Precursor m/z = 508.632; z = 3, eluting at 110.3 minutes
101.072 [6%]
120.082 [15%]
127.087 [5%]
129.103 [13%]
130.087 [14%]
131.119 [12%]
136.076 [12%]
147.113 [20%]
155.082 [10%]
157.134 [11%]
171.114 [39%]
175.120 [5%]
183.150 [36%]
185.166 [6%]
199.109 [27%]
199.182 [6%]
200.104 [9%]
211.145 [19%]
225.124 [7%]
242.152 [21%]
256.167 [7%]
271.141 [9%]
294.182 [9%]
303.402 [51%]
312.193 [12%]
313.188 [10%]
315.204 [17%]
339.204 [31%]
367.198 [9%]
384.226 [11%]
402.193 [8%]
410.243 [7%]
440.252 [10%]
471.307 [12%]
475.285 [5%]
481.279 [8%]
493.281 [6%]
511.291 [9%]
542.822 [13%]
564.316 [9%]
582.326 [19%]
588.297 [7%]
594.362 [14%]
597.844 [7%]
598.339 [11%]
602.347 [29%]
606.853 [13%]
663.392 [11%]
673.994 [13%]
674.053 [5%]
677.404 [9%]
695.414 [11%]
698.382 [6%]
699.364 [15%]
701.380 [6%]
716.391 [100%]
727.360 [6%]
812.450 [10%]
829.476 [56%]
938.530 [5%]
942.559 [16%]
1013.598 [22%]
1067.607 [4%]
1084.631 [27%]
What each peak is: 147.113 = y1+, 315.204 = y3+, 471.307 = y4+, 602.347 = y5+, 716.391 = y6+, 829.476 = y7+, 942.559 = y8+, 1013.598 = y9+, 1084.631 = y10+, 542.822 = y10++, 606.853 = y11++, 663.392 = y12++, 199.109 = b2+, 312.193 = b3+, 440.252 = b4+, 511.291 = b5+, 582.326 = b6+, 695.414 = b7+, 129.103 = y1-H2O+, 130.087 = y1-NH3+, 699.364 = y6-NH3+, 812.450 = y7-NH3+, 1067.607 = y10-NH3+, 598.339 = y11-NH3++, 294.182 = b3-H2O+, 493.281 = b5-H2O+, 564.316 = b6-H2O+, 677.404 = b7-H2O+, 171.114 = a2+, 183.150 = int. PL-CO, 200.104 = int. QA, 211.145 = int. PL, 242.152 = int. LQ, 256.167 = int. AAL, 271.141 = int. QAA, 313.188 = int. LQA, 339.204 = int. PLQ, 384.226 = int. LQAA, 402.193 = int. NMR, 410.243 = int. PLQA, 481.279 = int. PLQAA, 594.362 = int. PLQAAL, 101.072 = Q immonium
Sequence: TPLQAALLNMRPAK (almost certain)
Modifications: none
Elemental formula: C67H118N20O18S
Calculated monoisotopic mass: 1522.8654 Da
Bonds covered: 11 of 13
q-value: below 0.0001
Protein match: Probable 2-oxoadipate dehydrogenase complex component E1 homolog (Oadh, Q9VA02)
Protein positions: 229-242
Precursor neutral mass: 1522.874 Da

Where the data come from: Sample: Drosophila melanogaster. Digestion: trypsin. Fragmentation used: HCD.